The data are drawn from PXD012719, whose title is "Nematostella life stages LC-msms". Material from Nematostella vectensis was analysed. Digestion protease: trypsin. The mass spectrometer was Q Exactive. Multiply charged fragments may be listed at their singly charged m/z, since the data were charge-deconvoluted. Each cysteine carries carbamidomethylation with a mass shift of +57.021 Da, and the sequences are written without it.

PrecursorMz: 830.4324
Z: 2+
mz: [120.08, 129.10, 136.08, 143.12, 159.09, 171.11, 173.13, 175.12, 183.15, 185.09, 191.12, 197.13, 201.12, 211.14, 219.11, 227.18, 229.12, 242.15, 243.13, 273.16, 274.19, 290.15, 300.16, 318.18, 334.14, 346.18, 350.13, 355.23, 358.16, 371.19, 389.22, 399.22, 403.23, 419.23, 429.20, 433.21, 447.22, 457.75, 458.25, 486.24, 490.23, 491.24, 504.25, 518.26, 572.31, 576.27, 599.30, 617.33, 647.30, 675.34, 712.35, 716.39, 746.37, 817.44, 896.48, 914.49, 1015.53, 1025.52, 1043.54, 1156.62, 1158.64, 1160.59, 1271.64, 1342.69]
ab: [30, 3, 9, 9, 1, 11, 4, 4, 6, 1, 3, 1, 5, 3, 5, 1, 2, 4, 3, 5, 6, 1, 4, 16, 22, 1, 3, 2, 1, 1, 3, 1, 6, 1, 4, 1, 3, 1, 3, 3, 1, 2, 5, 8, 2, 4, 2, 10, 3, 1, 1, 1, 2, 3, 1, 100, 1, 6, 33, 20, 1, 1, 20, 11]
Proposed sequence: AVFADLEPTVVDEVR, confident
Monoisotopic mass: 1658.8516 Da
Precursor error: -0.8 ppm
Bonds covered: 13 of 14
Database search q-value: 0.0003
Source protein: Tubulin alpha chain (NEMVEDRAFT_v1g235000, A7S699)
Residues: 65-79
Measured neutral mass: 1658.850 Da
Order taken from the database: A1-V2
Peak labels: y1 = 175.12 | y2 = 274.19 | y3 = 403.23 | y4 = 518.26 | y6 = 716.39 | y7 = 817.44 | y8 = 914.49 | y8++ = 457.75 | y10 = 1156.62 | y11 = 1271.64 | y12 = 1342.69 | b2 = 171.11 | b3 = 318.18 | b4 = 389.22 | b5 = 504.25 | b6 = 617.33 | b7 = 746.37 | b10 = 1043.54 | y8-H2O = 896.48 | b5-H2O = 486.24 | b10-H2O = 1025.52 | a2 = 143.12 | internal-TV-CO = 173.13 | internal-FA-CO = 191.12 | internal-TV = 201.12 | internal-FA = 219.11 | internal-DL = 229.12 | internal-LE = 243.13 | internal-ADL = 300.16 | internal-FAD = 334.14 | internal-DLE = 358.16 | internal-ADLE = 429.20 | internal-VFAD = 433.21 | internal-FADL = 447.22 | F immonium = 120.08